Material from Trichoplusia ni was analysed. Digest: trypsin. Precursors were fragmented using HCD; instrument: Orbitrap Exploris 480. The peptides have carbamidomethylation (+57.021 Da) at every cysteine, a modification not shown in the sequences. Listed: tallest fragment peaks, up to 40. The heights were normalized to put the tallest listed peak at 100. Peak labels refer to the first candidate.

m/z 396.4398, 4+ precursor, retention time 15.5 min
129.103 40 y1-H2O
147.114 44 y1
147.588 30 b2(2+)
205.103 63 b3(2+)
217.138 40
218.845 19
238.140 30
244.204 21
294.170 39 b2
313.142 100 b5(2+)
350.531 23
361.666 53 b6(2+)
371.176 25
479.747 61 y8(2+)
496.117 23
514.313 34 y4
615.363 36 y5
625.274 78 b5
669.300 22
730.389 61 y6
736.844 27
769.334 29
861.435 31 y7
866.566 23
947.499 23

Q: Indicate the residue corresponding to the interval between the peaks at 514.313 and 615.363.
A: The step is 101.050; threonine (T) has residue mass 101.048 and matches it.

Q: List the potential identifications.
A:
1. RHDTDPMDTNRPK (0.99)

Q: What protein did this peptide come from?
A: non-specific serine/threonine protein kinase (LOC113500953, A0A7E5WAL1), residues 407 to 419.

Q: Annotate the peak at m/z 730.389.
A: m/z 730.389 is y6: the last 6 residues (DTNRPK), charge 1+.